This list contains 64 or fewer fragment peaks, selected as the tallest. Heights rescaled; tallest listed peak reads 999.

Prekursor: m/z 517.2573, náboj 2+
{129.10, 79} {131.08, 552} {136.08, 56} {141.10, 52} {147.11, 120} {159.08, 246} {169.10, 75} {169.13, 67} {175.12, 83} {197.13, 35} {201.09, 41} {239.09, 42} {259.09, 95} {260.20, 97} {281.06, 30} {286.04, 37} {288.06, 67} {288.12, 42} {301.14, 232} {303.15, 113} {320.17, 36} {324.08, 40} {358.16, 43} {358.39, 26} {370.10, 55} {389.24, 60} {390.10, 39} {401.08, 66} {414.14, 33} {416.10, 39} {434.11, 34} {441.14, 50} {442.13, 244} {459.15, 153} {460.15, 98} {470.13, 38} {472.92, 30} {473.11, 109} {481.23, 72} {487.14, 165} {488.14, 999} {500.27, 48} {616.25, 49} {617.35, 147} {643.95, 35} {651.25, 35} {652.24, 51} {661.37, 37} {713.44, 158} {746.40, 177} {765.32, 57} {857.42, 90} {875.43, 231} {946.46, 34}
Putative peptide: SAEEVEEIK (secure)
Elemental formula: C43H72N10O19; Mass error: +2.4 ppm; Share of listed intensity explained: 34%; Bonds covered: 7 of 8; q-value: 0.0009; Source protein: Peptidyl-prolyl cis-trans isomerase-like 4 (PPIL4, Q8WUA2); Organism: Homo sapiens; Order taken from the database: V5-E6
Interpreted peaks:
{129.10, 79}(y1-H2O+) {131.08, 552}(a2+) {136.08, 56}(unknown) {141.10, 52}(unknown) {147.11, 120}(y1+) {159.08, 246}(b2+) {169.10, 75}(unknown) {169.13, 67}(unknown) {175.12, 83}(unknown) {197.13, 35}(unknown) {201.09, 41}(unknown) {239.09, 42}(unknown) {259.09, 95}(unknown) {260.20, 97}(y2+) {281.06, 30}(unknown) {286.04, 37}(unknown) {288.06, 67}(unknown) {288.12, 42}(b3+) {301.14, 232}(unknown) {303.15, 113}(unknown) {320.17, 36}(unknown) {324.08, 40}(unknown) {358.16, 43}(int. EEV) {358.39, 26}(unknown) {370.10, 55}(unknown) {389.24, 60}(y3+) {390.10, 39}(unknown) {401.08, 66}(unknown) {414.14, 33}(unknown) {416.10, 39}(unknown) {434.11, 34}(unknown) {441.14, 50}(unknown) {442.13, 244}(unknown) {459.15, 153}(unknown) {460.15, 98}(unknown) {470.13, 38}(unknown) {472.92, 30}(unknown) {473.11, 109}(unknown) {481.23, 72}(unknown) {487.14, 165}(unknown) {488.14, 999}(unknown) {500.27, 48}(y4-H2O+) {616.25, 49}(unknown) {617.35, 147}(y5+) {643.95, 35}(unknown) {651.25, 35}(unknown) {652.24, 51}(unknown) {661.37, 37}(unknown) {713.44, 158}(unknown) {746.40, 177}(y6+) {765.32, 57}(unknown) {857.42, 90}(y7-H2O+) {875.43, 231}(y7+) {946.46, 34}(y8+)

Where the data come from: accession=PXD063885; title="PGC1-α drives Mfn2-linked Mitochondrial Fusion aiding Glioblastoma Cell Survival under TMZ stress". The sample is from Homo sapiens. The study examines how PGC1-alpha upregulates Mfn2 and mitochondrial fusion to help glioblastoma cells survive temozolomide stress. Proteolysis: trypsin. The instrument in this experiment was Orbitrap Exploris 240; ions were fragmented by HCD.